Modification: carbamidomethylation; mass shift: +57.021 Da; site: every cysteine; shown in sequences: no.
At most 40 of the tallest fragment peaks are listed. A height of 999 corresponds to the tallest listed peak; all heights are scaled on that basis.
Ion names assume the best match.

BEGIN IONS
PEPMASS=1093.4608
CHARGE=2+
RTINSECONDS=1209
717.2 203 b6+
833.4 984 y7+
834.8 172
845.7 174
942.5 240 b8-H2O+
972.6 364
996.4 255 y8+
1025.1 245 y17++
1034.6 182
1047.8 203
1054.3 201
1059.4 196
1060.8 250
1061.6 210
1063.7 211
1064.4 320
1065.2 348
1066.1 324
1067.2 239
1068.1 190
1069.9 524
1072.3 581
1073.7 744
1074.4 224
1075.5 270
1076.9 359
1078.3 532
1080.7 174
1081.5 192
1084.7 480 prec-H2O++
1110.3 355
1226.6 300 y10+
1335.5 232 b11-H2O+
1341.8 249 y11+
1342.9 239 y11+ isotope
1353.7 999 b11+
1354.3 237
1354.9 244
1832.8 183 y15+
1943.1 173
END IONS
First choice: HSESFEKDETYPTCACPK
Chance of being right: 90%
Other contenders: nothing close
Mods: only the fixed ones
Molecular formula: C92H136N24O34S2
Theoretical neutral mass: 2184.9092 Da
Precursor error: -1.0 ppm
Share of listed intensity explained: 36%
Bonds covered: 7 of 17
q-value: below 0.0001
Protein match: Lipid II isoglutaminyl synthase (glutamine-hydrolyzing) subunit MurT (murT, A0AAC9W4L2)
Protein positions: 192-209
Precursor neutral mass: 2184.907 Da

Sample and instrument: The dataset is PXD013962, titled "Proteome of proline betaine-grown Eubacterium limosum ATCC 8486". The sample was taken from Eubacterium limosum. Sample conditions: strain: ATCC 8486; material: cells; medium: defined medium with 50 mM proline betaine; treatment: growth substrate proline betaine. The protease here was trypsin. The instrument was Orbitrap Fusion. Low-resolution MS/MS; allow 0.5 m/z on fragment masses.